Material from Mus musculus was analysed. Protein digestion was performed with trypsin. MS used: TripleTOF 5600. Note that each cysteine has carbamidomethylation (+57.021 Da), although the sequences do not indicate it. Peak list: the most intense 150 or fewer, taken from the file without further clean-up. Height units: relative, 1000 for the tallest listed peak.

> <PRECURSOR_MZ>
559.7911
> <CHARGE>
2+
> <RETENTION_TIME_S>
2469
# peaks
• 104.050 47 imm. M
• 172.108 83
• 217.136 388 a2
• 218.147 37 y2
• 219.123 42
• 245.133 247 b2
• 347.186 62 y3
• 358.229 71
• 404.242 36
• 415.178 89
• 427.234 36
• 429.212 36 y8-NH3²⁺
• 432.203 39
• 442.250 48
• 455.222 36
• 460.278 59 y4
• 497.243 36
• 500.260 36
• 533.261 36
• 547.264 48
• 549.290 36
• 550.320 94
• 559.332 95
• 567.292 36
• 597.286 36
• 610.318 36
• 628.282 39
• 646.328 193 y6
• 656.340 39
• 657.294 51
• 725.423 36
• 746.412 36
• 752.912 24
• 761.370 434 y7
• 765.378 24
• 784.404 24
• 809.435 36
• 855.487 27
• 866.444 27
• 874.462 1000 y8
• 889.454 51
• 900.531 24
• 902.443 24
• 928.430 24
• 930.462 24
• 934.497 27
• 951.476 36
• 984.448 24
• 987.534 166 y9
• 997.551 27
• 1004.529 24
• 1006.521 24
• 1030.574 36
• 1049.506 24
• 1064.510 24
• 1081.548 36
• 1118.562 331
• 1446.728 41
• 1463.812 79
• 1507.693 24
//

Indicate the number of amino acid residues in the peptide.
A total of 10 residues.

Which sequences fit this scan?
1) MLLDGEIEAK (prob. 99%)

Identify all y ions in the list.
y2, y3, y4, y6, y7, y8 and y9.

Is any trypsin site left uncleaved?
Zero.